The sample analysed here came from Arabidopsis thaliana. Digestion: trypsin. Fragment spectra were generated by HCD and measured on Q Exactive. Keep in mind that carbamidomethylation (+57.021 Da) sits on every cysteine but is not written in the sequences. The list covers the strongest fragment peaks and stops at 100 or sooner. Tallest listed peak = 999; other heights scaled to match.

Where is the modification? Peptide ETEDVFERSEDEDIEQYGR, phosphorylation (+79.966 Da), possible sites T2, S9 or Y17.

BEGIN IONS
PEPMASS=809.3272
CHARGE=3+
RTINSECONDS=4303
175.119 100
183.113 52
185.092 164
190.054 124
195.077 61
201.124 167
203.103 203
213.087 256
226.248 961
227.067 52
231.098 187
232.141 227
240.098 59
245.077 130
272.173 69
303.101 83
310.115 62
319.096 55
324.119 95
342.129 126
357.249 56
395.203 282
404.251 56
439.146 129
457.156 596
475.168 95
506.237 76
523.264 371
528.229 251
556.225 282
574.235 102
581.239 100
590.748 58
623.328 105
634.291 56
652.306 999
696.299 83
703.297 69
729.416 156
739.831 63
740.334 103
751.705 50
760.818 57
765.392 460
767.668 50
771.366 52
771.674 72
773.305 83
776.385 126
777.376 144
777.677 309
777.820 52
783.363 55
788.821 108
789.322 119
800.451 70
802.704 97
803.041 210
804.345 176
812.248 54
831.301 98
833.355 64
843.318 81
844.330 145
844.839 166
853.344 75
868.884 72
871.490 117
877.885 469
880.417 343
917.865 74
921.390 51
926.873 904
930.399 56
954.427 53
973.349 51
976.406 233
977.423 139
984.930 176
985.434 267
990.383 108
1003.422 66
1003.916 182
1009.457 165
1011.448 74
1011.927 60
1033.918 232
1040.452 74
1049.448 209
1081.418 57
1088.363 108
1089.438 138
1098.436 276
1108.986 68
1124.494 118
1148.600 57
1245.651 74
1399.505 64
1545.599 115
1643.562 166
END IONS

Localized to S9: ETEDVFERS(+79.97)EDEDIEQYGR. On the basis of y14++ at 926.873, y15++ at 976.406 and y17++ at 1098.436, the site that fits is S9, not T2. The ions y4 at 523.264, y5 at 652.306 and y6 at 765.392 fit S9 and not Y17.

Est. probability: 99%
Peak labels:
- y5, 652.306
- y14++, 926.873
- b4-H2O, 457.156
- y14-H3PO4++, 877.885
- y6, 765.392
- y4, 523.264
- y7, 880.417
- y3, 395.203
- b5-H2O, 556.225
- y17++, 1098.436
- y16-H3PO4++ isotope, 985.434
- b2-H2O, 213.087
- y15++, 976.406
- y16++, 1033.918
- y2, 232.141
- y17-H3PO4++, 1049.448
- a2, 203.103
- b2, 231.098
- y13-H3PO4++, 804.345
- y16-H3PO4++, 984.930
- y13-H2O++ isotope, 844.839
- b13-H2O, 1643.562
- y8, 1009.457
- y13-H2O++, 844.330
- y17-H2O++, 1089.438
- internal-ED, 245.077
- b3-H2O, 342.129
- y12++ isotope, 789.322
- y9, 1124.494
- y12++, 788.821
- y12-H3PO4++ isotope, 740.334
- b5, 574.235
- y1, 175.119
- b13++, 831.301
- b4, 475.168
- y4-NH3, 506.237
- y13++, 853.344
- y14-H2O++, 917.865
- b6-H2O, 703.297
- b11-H2O, 1399.505
- y12-H3PO4++, 739.831
- y5-H2O, 634.291
- internal-ED-H2O, 227.067